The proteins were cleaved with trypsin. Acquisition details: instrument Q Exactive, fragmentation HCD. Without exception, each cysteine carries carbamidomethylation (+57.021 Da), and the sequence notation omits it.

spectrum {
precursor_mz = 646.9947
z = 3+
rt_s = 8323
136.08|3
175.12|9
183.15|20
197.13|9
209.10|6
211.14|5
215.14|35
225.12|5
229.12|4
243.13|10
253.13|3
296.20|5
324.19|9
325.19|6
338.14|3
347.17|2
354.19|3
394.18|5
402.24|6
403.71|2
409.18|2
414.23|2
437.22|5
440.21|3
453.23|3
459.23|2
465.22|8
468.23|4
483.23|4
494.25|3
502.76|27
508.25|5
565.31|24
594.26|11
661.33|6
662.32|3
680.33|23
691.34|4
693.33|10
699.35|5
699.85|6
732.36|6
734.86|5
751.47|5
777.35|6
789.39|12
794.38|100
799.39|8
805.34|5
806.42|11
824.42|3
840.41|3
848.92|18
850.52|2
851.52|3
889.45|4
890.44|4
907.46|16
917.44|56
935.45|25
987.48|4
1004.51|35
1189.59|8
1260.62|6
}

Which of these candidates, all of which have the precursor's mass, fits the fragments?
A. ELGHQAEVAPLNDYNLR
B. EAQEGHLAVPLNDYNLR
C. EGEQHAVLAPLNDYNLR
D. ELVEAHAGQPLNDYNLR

The answer is D, ELVEAHAGQPLNDYNLR.

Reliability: high, 99%
Fragment assignments: imm Y 136.08, y(1) 175.12, internal-PL-CO 183.15, internal-AH 209.10, internal-PL 211.14, a(2) 215.14, b(2)-H2O 225.12, internal-VE 229.12, b(2) 243.13, b(3)-H2O 324.19, internal-PLN 325.19, internal-HAGQ 394.18, y(3) 402.24, internal-EAHA 409.18, internal-PLND 440.21, b(4)-H2O 453.23, b(9)-H2O^2+ 459.23, b(9)^2+ 468.23, y(8)-NH3^2+ 494.25, y(8)^2+ 502.76, y(4) 565.31, b(6)-H2O 661.33, y(5)-H2O 662.32, y(5) 680.33, y(12)^2+ 699.35, y(12)^2+ isotope 699.85, b(7)-H2O 732.36, y(13)^2+ 734.86, y(6)-NH3 777.35, b(8)-H2O 789.39, y(6) 794.38, y(14)^2+ 799.39, y(15)-NH3^2+ 840.41, y(15)^2+ 848.92, y(7)-H2O 889.45, y(7)-NH3 890.44, y(7) 907.46, b(9)-H2O 917.44, b(9) 935.45, y(8)-NH3 987.48, y(8) 1004.51, y(10) 1189.59, y(11) 1260.62